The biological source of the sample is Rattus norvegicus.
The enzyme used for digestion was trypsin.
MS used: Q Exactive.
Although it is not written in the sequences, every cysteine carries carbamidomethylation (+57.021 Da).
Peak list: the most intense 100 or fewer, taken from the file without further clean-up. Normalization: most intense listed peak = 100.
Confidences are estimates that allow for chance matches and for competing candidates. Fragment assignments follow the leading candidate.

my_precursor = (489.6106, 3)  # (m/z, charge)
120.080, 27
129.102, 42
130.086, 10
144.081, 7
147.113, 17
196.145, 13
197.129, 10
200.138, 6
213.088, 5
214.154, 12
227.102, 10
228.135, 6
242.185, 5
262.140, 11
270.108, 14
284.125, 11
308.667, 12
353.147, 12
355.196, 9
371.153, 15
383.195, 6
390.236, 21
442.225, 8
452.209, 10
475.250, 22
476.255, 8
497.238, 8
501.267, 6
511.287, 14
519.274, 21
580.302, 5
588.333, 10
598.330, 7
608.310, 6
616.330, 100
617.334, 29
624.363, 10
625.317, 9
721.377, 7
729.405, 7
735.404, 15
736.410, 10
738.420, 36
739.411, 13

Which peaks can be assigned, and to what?
y(1) +K 147.113, y(4) +GSV 390.236, y(5) +E 519.274, y(6) +P 616.330, y(6)(2+) 308.667, y(7) +L 729.405, b(2) +LK 242.185, b(5) +GPD 511.287, b(6) +I 624.363, b(7) +N 738.420, y(1)-18 129.102, y(1)-17 130.086, y(5)-18 501.267, y(6)-18 598.330, b(7)-17 721.377, int. IN-28 200.138, int. PD 213.088, int. PE 227.102, int. IN 228.135, int. GPD 270.108, int. PEG 284.125, int. PEGS 371.153, y(6)+i 617.334

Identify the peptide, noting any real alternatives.
- LKGPDINLPEGSVK, probability 99%

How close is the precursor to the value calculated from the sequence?
Theoretical m/z = 489.6120, thus error = -2.8 ppm.

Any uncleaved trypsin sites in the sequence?
Yes, 1; the enzyme did not cut after K2.